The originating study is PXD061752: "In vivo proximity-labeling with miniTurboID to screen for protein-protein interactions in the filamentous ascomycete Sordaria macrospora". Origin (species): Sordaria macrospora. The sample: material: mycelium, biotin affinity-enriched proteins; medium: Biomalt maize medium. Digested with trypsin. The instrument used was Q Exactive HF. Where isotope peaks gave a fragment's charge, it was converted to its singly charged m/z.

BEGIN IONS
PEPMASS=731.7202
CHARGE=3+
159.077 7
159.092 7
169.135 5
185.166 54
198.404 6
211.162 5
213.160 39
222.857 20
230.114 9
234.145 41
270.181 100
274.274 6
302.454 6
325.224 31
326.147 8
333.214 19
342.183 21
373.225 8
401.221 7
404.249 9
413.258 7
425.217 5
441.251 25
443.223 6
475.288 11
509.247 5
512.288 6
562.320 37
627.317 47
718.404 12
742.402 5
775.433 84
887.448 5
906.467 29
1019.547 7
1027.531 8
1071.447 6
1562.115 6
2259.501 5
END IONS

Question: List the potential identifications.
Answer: VLGMPPFVADFLMGGVSAAVSK (99%)

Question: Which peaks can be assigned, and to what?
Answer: 159.077 -> SA internal; 185.166 -> a2; 213.160 -> b2; 230.114 -> SAA internal; 234.145 -> y2; 270.181 -> b3; 333.214 -> y3; 342.183 -> PPF internal; 373.225 -> a4; 401.221 -> b4; 404.249 -> y4; 441.251 -> PPFV internal; 475.288 -> y5; 512.288 -> PPFVA internal; 562.320 -> y6; 627.317 -> PPFVAD internal; 718.404 -> y8; 742.402 -> b7; 775.433 -> y9; 906.467 -> y10; 1019.547 -> y11; 1027.531 -> b10

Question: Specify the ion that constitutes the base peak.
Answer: At m/z 270.181 the ion is b3, which denotes the first 3 residues (VLG), charge 1+.

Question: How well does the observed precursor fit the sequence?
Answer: The calculated m/z is 731.7197, so the error is +0.6 ppm.

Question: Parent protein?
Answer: ADP/ATP translocase (SMACR_08176, A0A8S8ZKH8), residues 7 to 28.